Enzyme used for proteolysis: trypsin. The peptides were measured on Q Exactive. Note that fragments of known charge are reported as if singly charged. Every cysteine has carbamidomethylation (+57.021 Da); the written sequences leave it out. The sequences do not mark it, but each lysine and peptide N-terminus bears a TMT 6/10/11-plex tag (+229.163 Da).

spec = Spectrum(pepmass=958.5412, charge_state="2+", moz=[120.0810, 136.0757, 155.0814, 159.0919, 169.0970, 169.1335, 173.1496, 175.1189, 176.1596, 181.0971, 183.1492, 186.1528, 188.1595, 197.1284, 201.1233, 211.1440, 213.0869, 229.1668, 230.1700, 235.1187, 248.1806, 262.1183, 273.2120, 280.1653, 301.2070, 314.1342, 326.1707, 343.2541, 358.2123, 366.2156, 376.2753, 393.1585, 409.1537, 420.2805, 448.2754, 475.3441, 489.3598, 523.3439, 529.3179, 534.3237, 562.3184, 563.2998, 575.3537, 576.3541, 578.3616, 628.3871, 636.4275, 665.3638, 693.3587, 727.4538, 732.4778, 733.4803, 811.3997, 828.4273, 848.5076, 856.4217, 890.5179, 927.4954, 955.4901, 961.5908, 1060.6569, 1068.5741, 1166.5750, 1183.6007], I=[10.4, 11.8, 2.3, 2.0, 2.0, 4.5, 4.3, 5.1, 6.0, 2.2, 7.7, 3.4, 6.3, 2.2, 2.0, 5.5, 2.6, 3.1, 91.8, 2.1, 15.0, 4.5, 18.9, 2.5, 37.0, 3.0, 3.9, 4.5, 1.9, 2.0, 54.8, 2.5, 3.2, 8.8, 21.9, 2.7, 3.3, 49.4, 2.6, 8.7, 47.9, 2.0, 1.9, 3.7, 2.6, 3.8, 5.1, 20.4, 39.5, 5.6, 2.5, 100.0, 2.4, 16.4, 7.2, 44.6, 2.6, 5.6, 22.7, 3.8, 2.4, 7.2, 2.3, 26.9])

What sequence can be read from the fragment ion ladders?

The precursor is at m/z 958.5412, its charge is 2+, and its neutral mass is 1915.068 Da.

The y ions, taken from the C-terminus, build up from water plus a proton (19.018):
y1 376.2753: +357.2575 = K(+229.16)
y2 523.3439: +147.0686 = F
y3 636.4275: +113.0836 = L/I
y4 733.4803: +97.0528 = P
y5 848.5076: +115.0273 = D
y6 961.5908: +113.0832 = L/I
y7 1060.6569: +99.0661 = V
From the final y ion to the full peptide (MH+): 855.42 = a gap, left open

b fragments, read from the N-terminus, starting with one proton (1.007):
b1 301.2070: +300.1997 = A with the terminal +229.16
b2 448.2754: +147.0684 = F
b3 562.3184: +114.0430 = N
b4 693.3587: +131.0403 = M
b5 856.4217: +163.0630 = Y
b6 955.4901: +99.0684 = V
b7 1068.5741: +113.0840 = L/I
b8 1183.6007: +115.0266 = D

The peptide in the match is AFNMYVLDPIFK, at 1915.068 Da by calculation. The steps do not tell L from I, so the letters chosen there are not shown by the ladders.

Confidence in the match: high
Explained peaks: 120.0810 = imm. F | 136.0757 = imm. Y | 183.1492 = internal PI-CO | 211.1440 = internal PI | 213.0869 = internal DP | 230.1700 = intact tag | 262.1183 = internal FN | 273.2120 = a1 | 301.2070 = b1 | 326.1707 = internal LDP | 358.2123 = internal PIF | 376.2753 = y1 | 393.1585 = internal FNM | 409.1537 = internal NMY | 420.2805 = a2 | 448.2754 = b2 | 523.3439 = y2 | 534.3237 = a3 | 562.3184 = b3 | 636.4275 = y3 | 665.3638 = a4 | 693.3587 = b4 | 733.4803 = y4 | 828.4273 = a5 | 848.5076 = y5 | 856.4217 = b5 | 927.4954 = a6 | 955.4901 = b6 | 961.5908 = y6 | 1060.6569 = y7 | 1068.5741 = b7 | 1166.5750 = b8-NH3 | 1183.6007 = b8